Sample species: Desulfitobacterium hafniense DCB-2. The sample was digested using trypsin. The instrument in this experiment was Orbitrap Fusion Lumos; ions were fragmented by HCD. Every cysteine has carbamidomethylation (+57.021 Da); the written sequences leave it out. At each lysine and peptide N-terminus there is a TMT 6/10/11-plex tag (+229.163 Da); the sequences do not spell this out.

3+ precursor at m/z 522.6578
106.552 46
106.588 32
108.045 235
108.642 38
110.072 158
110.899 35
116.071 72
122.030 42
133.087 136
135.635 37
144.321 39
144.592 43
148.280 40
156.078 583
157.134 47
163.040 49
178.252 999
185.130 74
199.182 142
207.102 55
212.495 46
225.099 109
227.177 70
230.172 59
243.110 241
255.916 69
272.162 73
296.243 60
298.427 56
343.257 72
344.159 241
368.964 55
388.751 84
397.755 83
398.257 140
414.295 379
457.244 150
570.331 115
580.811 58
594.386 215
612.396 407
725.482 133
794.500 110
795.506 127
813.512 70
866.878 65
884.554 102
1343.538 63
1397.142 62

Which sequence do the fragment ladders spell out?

Precursor (3+) at m/z 522.6578: neutral mass 1564.952 Da.

y ladder, starting at 19.018 for water plus a proton, read from the C-terminus:
y1 156.078: +137.060 = H
y2 243.110: +87.032 = S
y3 344.159: +101.049 = T
y4 457.244: +113.085 = L/I
y5 570.331: +113.087 = L/I
Final y -> MH+: 995.63 = unidentified residues

b series, N-terminal residue first, counted from a proton (1.007):
b1 343.257: +342.250 = L/I with the terminal +229.16
b2 414.295: +71.038 = A
b4 612.396: +198.101 = a gap that could be P + T
b5 725.482: +113.086 = L/I

From b 725.482, y 570.331 and the neutral mass: 271.15 = unidentified residues

Reading, N- to C-terminus: LA[198.101]L[271.15]LLTSH (unresolved stretches are given as masses). L = Leu or Ile.

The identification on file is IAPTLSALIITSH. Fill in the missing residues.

Gap 198.101 -> PT (198.100)
Gap 271.15 -> SAL (271.153)
The whole peptide comes to 1564.939 Da, against 1564.952 measured.

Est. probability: 99%
Marked peaks: y1 = 156.08, b4 = 612.40, b2 = 414.30, y2 = 243.11, y3 = 344.16, b4-18 = 594.39, imm H = 110.07, y4 = 457.24, internal LI-28 = 199.18, b5 = 725.48, y5 = 570.33, b6-18 = 794.50, y2-18 = 225.10, internal AL = 185.13, internal LSA = 272.16, b1 = 343.26, internal LI = 227.18, tag ion = 230.17, internal AL-28 = 157.13